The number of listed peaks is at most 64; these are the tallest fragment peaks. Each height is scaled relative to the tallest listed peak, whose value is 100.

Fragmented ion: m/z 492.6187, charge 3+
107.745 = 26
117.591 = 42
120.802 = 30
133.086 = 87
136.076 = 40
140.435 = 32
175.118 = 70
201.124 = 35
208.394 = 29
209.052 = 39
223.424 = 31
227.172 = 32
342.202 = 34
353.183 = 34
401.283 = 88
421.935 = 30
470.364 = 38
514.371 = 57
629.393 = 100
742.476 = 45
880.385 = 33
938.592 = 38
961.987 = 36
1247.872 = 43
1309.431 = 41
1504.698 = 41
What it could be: {"EQLYSILDILIR": "90%"}
Molecular formula: C68H114N16O20; Theoretical neutral mass: 1474.8395 Da; Error: -3.6 ppm; Intensity explained: 41%; Neutral mass: 1474.834 Da; Order not fixed by the main ion series: E1-I6
Annotation:
107.745 = 26 <unknown>
117.591 = 42 <unknown>
120.802 = 30 <unknown>
133.086 = 87 <unknown>
136.076 = 40 <immonium Y>
140.435 = 32 <unknown>
175.118 = 70 <y1>
201.124 = 35 <unknown>
208.394 = 29 <unknown>
209.052 = 39 <unknown>
223.424 = 31 <unknown>
227.172 = 32 <unknown>
342.202 = 34 <ILD internal>
353.183 = 34 <b3-H2O>
401.283 = 88 <y3>
421.935 = 30 <unknown>
470.364 = 38 <unknown>
514.371 = 57 <y4>
629.393 = 100 <y5>
742.476 = 45 <y6>
880.385 = 33 <unknown>
938.592 = 38 <unknown>
961.987 = 36 <unknown>
1247.872 = 43 <unknown>
1309.431 = 41 <unknown>
1504.698 = 41 <unknown>

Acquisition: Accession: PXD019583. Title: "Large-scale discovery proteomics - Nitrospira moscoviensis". The sample is from Nitrospira moscoviensis. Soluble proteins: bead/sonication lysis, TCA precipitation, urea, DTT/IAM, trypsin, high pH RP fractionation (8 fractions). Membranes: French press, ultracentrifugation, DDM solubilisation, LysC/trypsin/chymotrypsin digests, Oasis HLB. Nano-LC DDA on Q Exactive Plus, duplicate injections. The sample: run type: fraction series; strain: M-1; genome: NZ_CP011801.1; material: cells; medium: NOB mineral salts medium with nitrite; setting: membrane bioreactor, steady state; extract: soluble protein fraction, high pH reversed-phase fractionated; fraction: high pH fraction 7. Peptides were generated by digestion with trypsin.